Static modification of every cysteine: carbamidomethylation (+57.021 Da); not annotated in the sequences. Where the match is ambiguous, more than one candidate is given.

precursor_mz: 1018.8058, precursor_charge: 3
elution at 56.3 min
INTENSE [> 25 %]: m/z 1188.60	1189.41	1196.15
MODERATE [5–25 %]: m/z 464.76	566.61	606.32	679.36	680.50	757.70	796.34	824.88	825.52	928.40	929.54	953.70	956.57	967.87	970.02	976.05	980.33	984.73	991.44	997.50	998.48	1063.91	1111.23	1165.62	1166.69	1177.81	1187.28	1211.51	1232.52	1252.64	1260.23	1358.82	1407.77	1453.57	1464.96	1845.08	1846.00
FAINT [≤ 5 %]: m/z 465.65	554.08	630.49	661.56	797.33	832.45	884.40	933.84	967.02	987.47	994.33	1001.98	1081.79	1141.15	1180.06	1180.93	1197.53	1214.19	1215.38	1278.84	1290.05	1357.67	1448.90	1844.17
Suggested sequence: GLP(+15.99)GP(+15.99)PGAP(+15.99)GPQGFQGPPGEPGEPGGSGPMGP(+15.99)R
Match confidence: 30%
Assignments:
y25++	1188.60
y13	1211.51
b8	679.36
y20-H2O++	953.70
y13++	606.32
y10	928.40
y17++	796.34
y18++	824.88
b8 iso1	680.50
b23++	1063.91
b28-H2O++	1232.52
y10 iso1	929.54
y27++	1252.64
y29++	1357.67
b25++	1141.15
b29++	1290.05

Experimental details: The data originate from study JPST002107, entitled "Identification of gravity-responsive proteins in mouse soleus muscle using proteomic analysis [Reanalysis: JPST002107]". Sample organism: Mus musculus. Experimental condition: strain: C57BL/6J; material: soleus muscle; treatment: hypergravity. The peptides come from proteins digested with trypsin. Source instrument: LTQ Orbitrap Elite. Fragment tolerance: 0.5 m/z.